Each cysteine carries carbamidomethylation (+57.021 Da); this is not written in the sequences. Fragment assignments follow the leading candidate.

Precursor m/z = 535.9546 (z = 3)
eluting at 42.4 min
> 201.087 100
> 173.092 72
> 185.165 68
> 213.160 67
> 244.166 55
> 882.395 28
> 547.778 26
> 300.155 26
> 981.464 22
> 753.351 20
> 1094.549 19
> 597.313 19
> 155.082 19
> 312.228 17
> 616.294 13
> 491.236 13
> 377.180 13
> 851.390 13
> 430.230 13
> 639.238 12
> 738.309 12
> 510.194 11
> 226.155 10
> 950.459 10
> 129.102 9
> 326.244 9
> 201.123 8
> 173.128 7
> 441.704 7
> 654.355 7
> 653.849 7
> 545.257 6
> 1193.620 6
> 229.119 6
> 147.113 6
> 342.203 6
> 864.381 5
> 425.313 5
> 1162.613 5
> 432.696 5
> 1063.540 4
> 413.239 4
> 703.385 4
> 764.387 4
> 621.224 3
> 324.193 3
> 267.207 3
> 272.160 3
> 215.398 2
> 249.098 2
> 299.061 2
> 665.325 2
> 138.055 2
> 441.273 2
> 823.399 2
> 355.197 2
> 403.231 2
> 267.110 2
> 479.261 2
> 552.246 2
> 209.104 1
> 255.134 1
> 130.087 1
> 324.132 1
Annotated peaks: 201.087 b2 | 173.092 a2 | 185.165 VL-CO internal | 213.160 VL internal | 244.166 y2 | 882.395 y8 | 547.778 y10²⁺ | 300.155 b3 | 981.464 y9 | 753.351 y7 | 1094.549 y10 | 597.313 y11²⁺ | 312.228 VLV internal | 616.294 y6 | 491.236 y9²⁺ | 377.180 y7²⁺ | 430.230 y4 | 226.155 y2-H2O | 129.102 y1-H2O | 326.244 LVL internal | 201.123 EV-CO internal | 441.704 y8²⁺ | 654.355 y12²⁺ 13C | 653.849 y12²⁺ | 545.257 y5 | 1193.620 y11 | 229.119 EV internal | 147.113 y1 | 342.203 EVL internal | 864.381 y8-H2O | 425.313 VLVL internal | 432.696 y8-H2O²⁺ | 413.239 b4 | 703.385 y13²⁺ | 324.193 EVL-H2O internal | 272.160 a3 | 249.098 EH-H2O internal | 441.273 EVLV internal | 355.197 y3-H2O | 267.110 EH internal | 479.261 LVEH internal | 209.104 HA internal | 130.087 y1-NH3 | 324.132 HAD internal
Putative IDs:
#1 AEVLVLVEHADGEPK, 0.99
Modified residues: none
Error: +0.6 ppm
From protein: Electron transfer flavoprotein alpha-subunit (Alpha-ETF) (Electron transfer flavoprotein large subunit) (ETFLS) (FRAAL5877, Q0RDG7)
Organism: Frankia alni
Observed mass: 1604.842 Da

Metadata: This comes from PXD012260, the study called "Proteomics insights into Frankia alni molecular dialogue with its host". The material is from Frankia alni ACN14a. Experimental condition: strain: ACN14a. The protein sample was treated with trypsin for digestion. The experiment used Q Exactive as its mass spectrometer.